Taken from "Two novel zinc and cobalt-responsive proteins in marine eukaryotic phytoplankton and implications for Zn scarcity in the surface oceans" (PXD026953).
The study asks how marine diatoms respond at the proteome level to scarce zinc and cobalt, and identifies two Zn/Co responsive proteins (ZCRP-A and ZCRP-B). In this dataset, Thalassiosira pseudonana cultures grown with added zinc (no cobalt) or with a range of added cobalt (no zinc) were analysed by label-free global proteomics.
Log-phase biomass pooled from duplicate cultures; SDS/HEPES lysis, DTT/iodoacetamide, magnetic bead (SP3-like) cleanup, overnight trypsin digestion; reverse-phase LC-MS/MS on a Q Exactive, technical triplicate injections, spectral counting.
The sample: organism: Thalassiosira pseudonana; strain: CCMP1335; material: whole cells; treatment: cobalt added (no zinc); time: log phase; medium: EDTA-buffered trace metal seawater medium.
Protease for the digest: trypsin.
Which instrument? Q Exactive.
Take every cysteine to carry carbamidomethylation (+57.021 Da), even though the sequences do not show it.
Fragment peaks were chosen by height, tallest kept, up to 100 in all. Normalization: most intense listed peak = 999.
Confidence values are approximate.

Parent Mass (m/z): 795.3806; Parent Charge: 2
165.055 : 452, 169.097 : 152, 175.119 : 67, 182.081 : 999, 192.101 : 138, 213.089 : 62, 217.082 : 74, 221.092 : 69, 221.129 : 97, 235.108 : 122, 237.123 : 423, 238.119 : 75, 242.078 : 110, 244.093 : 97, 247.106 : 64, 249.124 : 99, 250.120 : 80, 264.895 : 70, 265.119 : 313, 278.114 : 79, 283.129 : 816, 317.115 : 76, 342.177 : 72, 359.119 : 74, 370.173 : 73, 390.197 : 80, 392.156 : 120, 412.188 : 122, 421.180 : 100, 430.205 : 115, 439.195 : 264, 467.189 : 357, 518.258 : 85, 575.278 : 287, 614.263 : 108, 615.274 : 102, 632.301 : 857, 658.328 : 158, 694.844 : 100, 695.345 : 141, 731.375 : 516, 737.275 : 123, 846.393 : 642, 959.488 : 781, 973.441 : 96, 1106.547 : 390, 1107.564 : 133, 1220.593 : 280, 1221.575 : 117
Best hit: GGSPANFLDVGGGANEK, 99%
Calculated monoisotopic mass: 1588.7481 Da; Precursor error: -0.9 ppm; Intensity explained: 47%; Backbone bonds with an ion: 10 of 16; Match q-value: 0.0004; Order not fixed by the main ion series: G1-S3, P4-A5, G13-A14, N15-K17
What each peak is: y_3 390.197; y_5 518.258; y_6 575.278; y_7 632.301; y_8 731.375; y_9 846.393; y_10 959.488; y_11 1106.547; y_12 1220.593; y_14^2 694.844; b_5 370.173; y_7-NH3 615.274; b_6-NH3 467.189; b_7-NH3 614.263; a_5 342.177; int PA 169.097; int NE 244.093; y_14^2 isotope 695.345